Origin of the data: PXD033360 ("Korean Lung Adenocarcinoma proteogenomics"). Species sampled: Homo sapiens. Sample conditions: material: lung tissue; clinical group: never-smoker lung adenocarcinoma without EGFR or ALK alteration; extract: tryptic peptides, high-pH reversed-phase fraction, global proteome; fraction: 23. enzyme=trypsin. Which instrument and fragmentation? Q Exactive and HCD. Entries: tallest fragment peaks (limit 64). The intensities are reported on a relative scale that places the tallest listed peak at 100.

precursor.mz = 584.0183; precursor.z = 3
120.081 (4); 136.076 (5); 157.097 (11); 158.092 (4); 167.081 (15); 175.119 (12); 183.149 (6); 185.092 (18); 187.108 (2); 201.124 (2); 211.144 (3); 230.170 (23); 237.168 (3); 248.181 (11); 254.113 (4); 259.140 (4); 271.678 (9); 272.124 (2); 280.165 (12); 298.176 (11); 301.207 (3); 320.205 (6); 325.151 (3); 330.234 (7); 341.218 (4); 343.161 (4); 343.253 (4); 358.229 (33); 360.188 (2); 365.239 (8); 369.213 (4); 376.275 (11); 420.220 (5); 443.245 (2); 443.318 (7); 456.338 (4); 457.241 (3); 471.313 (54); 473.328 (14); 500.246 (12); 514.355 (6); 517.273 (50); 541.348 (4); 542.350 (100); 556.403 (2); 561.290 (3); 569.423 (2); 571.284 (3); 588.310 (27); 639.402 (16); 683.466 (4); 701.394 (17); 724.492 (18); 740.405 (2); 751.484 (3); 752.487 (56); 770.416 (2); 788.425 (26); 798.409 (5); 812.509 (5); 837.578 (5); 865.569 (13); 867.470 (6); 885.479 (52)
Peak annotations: 175.12 = y1, 420.22 = y4, 517.27 = y5, 259.14 = y5++, 588.31 = y6, 701.39 = y7, 788.43 = y8, 885.48 = y9, 443.25 = y9++, 358.23 = b1, 471.31 = b2, 542.35 = b3, 639.40 = b4, 752.49 = b5, 865.57 = b6, 158.09 = y1-NH3, 500.25 = y5-NH3, 571.28 = y6-NH3, 770.42 = y8-H2O, 867.47 = y9-H2O, 330.23 = a1, 443.32 = a2, 514.36 = a3, 724.49 = a5, 837.58 = a6, 157.10 = internal PS-CO, 167.08 = internal PS-H2O, 183.15 = internal PL-CO, 185.09 = internal PS, 201.12 = internal SL, 211.14 = internal PL, 254.11 = internal PSS-H2O, 272.12 = internal PSS, 280.17 = internal LPS-H2O, 298.18 = internal LPS, 343.16 = internal APSS, 369.21 = internal PSLA, 230.17 = cleaved tag
First choice: (+229.16)-QLAPLLPSLAPSSAR (high, 99%)
Modified residues: a TMT 6/10/11-plex tag on the N-terminus
Formula: C76[13C]4H137N20[15N]O22
Calculated mass: 1749.0352 Da
Bonds covered: 12 of 14
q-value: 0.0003
From protein: Heterogeneous nuclear ribonucleoprotein D-like (HNRNPDL, O14979)
Position in protein: 37-51
Protein's organism: Homo sapiens